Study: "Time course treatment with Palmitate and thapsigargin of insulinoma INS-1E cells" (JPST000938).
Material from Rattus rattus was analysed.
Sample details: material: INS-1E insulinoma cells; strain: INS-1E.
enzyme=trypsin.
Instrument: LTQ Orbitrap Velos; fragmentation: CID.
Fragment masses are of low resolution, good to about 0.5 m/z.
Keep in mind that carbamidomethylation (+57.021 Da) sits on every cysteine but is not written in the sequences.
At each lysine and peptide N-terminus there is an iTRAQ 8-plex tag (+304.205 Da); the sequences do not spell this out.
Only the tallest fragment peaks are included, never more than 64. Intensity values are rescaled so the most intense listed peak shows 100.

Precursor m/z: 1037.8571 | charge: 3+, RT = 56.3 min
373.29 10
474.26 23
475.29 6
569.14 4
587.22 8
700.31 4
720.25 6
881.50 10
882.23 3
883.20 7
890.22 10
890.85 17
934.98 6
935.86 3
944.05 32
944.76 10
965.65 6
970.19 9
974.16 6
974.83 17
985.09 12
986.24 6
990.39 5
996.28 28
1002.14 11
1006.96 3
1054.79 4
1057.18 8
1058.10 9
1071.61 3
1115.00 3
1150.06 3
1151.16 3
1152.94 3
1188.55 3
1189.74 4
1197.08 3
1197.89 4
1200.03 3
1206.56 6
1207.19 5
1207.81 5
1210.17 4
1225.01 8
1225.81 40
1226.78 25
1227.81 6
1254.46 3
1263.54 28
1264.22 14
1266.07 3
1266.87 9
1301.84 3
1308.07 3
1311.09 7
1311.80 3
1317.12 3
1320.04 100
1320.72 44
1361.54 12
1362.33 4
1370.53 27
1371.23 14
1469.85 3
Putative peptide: SSLQYSSPAP[Oxidation]GGCGDQTLGDLLLTPTR - outside chance, 35%
Measured neutral mass: 3110.549 Da
What each peak is: y3 373.29, y4 474.26, y4 13C 475.29, y5-H2O 569.14, y5 587.22, y6 700.31, b4 720.25, y18++ 944.05, b6 or y19-H2O++ 970.19, y21++ 1071.61, y22++ 1115.00, b20++ 1150.06, b21++ 1206.56, b9 1225.81, b9 13C 1226.78, b22++ 1263.54, y25++ 1317.12, b23++ 1320.04, b10-H2O 1320.72, b24-H2O++ or b24-NH3++ 1361.54, b24++ 1370.53